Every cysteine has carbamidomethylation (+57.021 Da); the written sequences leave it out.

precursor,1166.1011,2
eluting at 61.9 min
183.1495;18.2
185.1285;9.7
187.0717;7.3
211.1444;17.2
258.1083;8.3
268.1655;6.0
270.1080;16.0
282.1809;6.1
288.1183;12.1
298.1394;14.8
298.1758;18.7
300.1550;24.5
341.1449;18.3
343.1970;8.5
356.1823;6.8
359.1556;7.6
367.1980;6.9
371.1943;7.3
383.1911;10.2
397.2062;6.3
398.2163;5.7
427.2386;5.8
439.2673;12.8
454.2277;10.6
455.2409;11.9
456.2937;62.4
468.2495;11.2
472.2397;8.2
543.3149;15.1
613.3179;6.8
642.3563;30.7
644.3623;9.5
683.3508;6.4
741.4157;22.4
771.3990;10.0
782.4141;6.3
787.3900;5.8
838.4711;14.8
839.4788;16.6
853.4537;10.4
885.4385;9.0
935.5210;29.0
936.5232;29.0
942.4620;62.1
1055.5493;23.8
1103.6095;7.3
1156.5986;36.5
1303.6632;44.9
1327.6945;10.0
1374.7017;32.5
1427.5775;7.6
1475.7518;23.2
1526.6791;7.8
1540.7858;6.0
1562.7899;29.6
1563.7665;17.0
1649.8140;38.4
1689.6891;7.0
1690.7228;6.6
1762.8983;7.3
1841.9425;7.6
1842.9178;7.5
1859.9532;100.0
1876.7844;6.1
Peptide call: LADATPLSSTAFTIGNEGEPAIR
Confidence: confident, 99%
PTMs: none
Chemical formula: C101H163N27O36
Calculated mass: 2330.1754 Da
Mass error: +5.2 ppm
Share of listed intensity explained: 69%
Backbone bonds with an ion: 17 of 22
Taxon: Leishmania mexicana
Neutral mass: 2330.188 Da
Stretches of unproven order: L1-A2, G18-E19, P20-R23
Peaks accounted for: 183.15 = PL-CO internal, 185.13 = b2+, 187.07 = AD internal, 211.14 = PL internal, 258.11 = ADA internal, 270.11 = DAT-H2O internal, 282.18 = PAI internal, 288.12 = DAT internal, 298.14 = EPA internal, 298.18 = PLS internal, 300.16 = b3+, 343.20 = a4+, 359.16 = ADAT internal, 371.19 = b4+, 439.27 = y4-NH3+, 454.23 = b5-H2O+, 456.29 = y4+, 472.24 = b5+, 642.36 = y6+, 771.40 = y7+, 885.44 = y8+, 942.46 = y9+, 1055.55 = y10+, 1156.60 = y11+, 1303.66 = y12+, 1374.70 = y13+, 1475.75 = y14+, 1562.79 = y15+, 1649.81 = y16+, 1762.90 = y17+, 1841.94 = y18-H2O+, 1842.92 = y18-NH3+, 1859.95 = y18+

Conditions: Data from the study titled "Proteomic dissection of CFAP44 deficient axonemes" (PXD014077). Sample: Leishmania mexicana MHOM/GT/2001/U1103. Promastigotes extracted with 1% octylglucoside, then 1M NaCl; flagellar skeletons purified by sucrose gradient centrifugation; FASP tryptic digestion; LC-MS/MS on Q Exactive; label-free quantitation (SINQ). enzyme=trypsin. Precursors were fragmented using HCD; instrument: Q Exactive.